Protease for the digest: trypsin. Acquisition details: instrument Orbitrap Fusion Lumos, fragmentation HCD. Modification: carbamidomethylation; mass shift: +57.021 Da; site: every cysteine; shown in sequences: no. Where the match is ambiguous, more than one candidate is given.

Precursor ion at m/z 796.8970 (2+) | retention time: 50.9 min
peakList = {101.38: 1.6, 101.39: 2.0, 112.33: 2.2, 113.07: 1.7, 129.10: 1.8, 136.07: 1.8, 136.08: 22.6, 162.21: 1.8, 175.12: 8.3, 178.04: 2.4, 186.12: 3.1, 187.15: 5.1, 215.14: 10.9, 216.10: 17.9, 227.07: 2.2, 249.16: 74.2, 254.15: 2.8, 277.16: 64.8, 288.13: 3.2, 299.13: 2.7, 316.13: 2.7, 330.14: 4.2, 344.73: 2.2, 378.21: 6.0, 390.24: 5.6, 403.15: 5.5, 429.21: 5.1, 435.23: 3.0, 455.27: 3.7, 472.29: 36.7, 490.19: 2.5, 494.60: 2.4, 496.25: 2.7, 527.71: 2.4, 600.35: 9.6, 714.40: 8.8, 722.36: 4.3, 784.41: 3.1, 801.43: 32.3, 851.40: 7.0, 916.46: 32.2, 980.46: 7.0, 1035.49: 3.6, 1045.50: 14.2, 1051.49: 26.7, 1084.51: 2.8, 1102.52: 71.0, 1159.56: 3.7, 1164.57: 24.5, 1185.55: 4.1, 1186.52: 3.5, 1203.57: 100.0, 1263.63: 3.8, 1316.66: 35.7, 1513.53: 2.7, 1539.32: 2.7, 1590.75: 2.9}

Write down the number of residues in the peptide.
The peptide has 14 residues.

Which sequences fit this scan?
NTNVIAEENFTNAR
Conf.: near certain, 98%

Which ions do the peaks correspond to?
175.12 (y1); 216.10 (b2); 330.14 (b3); 429.21 (b4); 722.36 (y6); 851.40 (y7); 980.46 (y8); 1051.49 (y9); 1164.57 (y10); 1263.63 (y11)

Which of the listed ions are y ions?
y1, y6, y7, y8, y9, y10 and y11.

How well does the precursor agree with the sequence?
Taking 796.8868 as the calculated m/z, the error equals +12.8 ppm.

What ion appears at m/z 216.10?
For m/z 216.10, the assignment is b2: the first 2 residues (NT), charge 1+.

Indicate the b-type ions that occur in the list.
b2, b3 and b4.